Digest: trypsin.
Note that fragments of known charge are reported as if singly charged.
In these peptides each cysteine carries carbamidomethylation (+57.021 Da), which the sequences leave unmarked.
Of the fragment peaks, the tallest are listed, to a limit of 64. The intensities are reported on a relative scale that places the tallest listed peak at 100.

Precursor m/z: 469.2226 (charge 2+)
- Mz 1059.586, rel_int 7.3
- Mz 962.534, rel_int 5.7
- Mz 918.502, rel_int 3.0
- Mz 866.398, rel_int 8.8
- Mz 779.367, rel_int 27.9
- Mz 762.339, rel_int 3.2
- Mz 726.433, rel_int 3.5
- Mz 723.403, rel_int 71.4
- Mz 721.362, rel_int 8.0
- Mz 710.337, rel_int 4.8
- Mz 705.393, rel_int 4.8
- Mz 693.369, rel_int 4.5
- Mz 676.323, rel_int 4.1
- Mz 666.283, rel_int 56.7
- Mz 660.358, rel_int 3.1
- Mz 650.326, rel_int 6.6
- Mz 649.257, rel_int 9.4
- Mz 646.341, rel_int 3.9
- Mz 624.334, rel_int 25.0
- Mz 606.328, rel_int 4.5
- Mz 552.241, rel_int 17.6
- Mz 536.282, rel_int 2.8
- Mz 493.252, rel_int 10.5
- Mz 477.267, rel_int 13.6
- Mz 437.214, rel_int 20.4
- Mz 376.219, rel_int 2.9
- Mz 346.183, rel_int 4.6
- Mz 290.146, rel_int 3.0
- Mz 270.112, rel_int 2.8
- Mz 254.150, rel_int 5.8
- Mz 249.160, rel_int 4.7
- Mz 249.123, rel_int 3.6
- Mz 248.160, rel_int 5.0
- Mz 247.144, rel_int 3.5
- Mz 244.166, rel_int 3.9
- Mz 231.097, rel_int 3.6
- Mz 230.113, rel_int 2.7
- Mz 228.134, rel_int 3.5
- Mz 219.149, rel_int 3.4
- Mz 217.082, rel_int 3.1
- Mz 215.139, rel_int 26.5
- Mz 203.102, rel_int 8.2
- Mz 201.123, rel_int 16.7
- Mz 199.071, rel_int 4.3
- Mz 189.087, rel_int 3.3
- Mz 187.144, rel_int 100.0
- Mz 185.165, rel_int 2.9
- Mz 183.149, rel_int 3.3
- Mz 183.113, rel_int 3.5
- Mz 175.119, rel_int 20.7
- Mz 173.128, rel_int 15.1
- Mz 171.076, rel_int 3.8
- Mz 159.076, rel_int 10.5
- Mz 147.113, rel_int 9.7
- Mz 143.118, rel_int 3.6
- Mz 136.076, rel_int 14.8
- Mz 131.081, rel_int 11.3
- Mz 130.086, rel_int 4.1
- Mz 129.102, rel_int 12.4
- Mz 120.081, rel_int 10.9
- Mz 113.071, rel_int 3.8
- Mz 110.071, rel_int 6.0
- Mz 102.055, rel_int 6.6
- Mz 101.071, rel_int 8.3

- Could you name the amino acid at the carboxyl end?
  The residue is arginine (R).

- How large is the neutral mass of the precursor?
  Evaluating 2 × (m/z − 1.00728) gives 936.431 Da.

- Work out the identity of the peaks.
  {"y(1)": 175.119, "y(2)": 290.146, "y(3)": 437.214, "y(4)": 552.241, "y(5)": 666.283, "y(6)": 779.367, "y(7)": 866.398, "b(2)": 159.076, "y(5)-17": 649.257, "y(6)-17": 762.339, "b(3)-18": 254.150, "a(2)": 131.081, "a(3)": 244.166, "immonium F": 120.081}

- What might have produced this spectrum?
  ASLNDFDR
Probability: 99%
Not ruled out: none in contention

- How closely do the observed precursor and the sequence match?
  The calculated m/z is 469.2223, so the error is +0.6 ppm.

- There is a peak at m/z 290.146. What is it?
  m/z 290.146 is assigned as y(2), that is, the last 2 residues (DR), charge 1+.

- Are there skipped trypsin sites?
  It has none.

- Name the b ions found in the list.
  b2.